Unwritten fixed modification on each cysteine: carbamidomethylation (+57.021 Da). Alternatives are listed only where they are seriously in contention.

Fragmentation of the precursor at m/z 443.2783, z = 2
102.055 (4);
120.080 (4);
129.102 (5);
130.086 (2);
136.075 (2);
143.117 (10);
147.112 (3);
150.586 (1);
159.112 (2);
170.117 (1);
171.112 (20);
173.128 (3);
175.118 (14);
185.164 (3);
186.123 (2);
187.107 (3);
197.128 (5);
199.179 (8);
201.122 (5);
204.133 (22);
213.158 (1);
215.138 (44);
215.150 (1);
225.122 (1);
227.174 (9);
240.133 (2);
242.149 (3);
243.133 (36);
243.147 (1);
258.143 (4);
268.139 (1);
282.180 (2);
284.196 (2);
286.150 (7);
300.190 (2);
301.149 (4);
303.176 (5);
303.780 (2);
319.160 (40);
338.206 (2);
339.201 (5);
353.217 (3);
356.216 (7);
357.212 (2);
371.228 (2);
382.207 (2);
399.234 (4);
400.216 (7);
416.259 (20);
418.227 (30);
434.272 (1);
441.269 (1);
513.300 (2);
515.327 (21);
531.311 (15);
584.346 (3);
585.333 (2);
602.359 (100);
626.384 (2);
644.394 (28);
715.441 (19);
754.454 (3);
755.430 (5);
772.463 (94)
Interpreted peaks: y1 +R (175.118) | y2 +Q (303.176) | y3 +I (416.259) | y4 +V (515.327) | y5 +S (602.359) | y6 +I (715.441) | y7 +G (772.463) | b2 +IG (171.112) | b3 +I (284.196) | b4 +S (371.228) | y2-NH3 (286.150) | y3-NH3 (399.234) | y5-H2O (584.346) | y5-NH3 (585.333) | y7-H2O (754.454) | y7-NH3 (755.430) | b4-H2O (353.217) | a2 (143.117) | precursor-H2O++ (434.272) | int. SV-CO (159.112) | int. IS-CO (173.128) | int. VI-CO (185.164) | int. SV (187.107) | int. IS (201.122) | int. VI (213.158) | int. GIS-H2O (240.133) | int. IQ (242.149) | int. GIS (258.143) | int. ISV-H2O (282.180) | int. ISV (300.190) | int. GISV (357.212)
Best hit: IGISVIQR
Match confidence: almost certain
Close rivals: none in contention
Modifications: none | Chemical formula: C39H72N12O11 | Theoretical neutral mass: 884.5444 Da | Mass error: -2.6 ppm | Explained intensity: 55% | Bond coverage: 7 of 7 | Observed mass: 884.542 Da | Order not fixed by the main ion series: none

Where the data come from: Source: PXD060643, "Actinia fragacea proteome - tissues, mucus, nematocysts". The sample derives from Actinia fragacea. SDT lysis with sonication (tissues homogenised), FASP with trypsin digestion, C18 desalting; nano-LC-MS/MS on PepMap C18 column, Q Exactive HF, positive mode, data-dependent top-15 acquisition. The sample was digested using trypsin. Mass spectrometer: Q Exactive HF. Fragmentation method: HCD.